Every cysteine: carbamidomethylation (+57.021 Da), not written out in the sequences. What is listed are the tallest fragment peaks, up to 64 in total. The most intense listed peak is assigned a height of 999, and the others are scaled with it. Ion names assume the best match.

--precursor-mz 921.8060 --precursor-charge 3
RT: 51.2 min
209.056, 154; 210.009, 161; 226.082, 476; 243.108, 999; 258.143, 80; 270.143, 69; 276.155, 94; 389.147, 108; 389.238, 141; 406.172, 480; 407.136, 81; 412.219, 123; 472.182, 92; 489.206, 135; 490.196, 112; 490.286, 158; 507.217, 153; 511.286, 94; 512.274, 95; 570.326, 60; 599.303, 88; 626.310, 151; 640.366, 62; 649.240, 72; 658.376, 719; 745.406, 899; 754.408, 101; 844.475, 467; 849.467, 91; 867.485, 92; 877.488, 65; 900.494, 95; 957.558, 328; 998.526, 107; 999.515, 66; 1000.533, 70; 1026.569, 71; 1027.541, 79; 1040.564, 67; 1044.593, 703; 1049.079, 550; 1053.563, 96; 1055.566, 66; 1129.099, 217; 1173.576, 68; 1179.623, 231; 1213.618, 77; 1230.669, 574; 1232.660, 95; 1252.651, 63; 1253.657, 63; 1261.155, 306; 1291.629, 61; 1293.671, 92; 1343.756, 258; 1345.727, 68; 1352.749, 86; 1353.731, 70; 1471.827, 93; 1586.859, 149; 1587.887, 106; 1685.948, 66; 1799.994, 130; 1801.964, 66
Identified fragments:
y2 +EK	276.155
y3 +L	389.238
y4 +T	490.286
y6 +PA	658.376
y7 +S	745.406
y8 +V	844.475
y9 +L	957.558
y10 +S	1044.593
y11 +W	1230.669
y12 +L	1343.756
y14 +DK	1586.859
y15 +V	1685.948
y16 +N	1799.994
y16^2	900.494
y19^2 +PTV	1049.079
y20^2 +C	1129.099
y21^2 +T	1179.623
y22^2 +Y	1261.155
b2 +NQ	243.108
b3 +Y	406.172
b4 +T	507.217
y2-H2O	258.143
y6-H2O	640.366
y10-H2O	1026.569
y19-NH3^2	1040.564
y22-NH3^2	1252.651
b2-NH3	226.082
b3-NH3	389.147
b4-H2O	489.206
b4-NH3	490.196
b5-H2O	649.240
int. PAT	270.143
int. PTVN	412.219
int. PTVNV	511.286
int. PATLE	512.274
int. PTVNVD	626.310
Possible sequences: {"NQYTCPTVNVDKLWSLVSPATLEK": 0.99}
Modifications: only the fixed ones | Molecular formula: C123H195N31O39S | Calculated monoisotopic mass: 2762.3949 Da | Precursor error: +0.5 ppm | Explained intensity: 80% | Bonds covered: 17 of 23 | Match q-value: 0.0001 | Species: Toxoplasma gondii | Precursor neutral mass: 2762.396 Da | Order not fixed by the main ion series: N1-Q2, P6-V8, D11-K12, P19-A20, E23-K24

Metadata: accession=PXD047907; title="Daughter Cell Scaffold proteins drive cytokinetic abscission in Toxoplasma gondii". Material from Toxoplasma gondii GT1 was analysed. Sample details: material: tachyzoites. Digestion protease: trypsin. Source instrument: Q Exactive.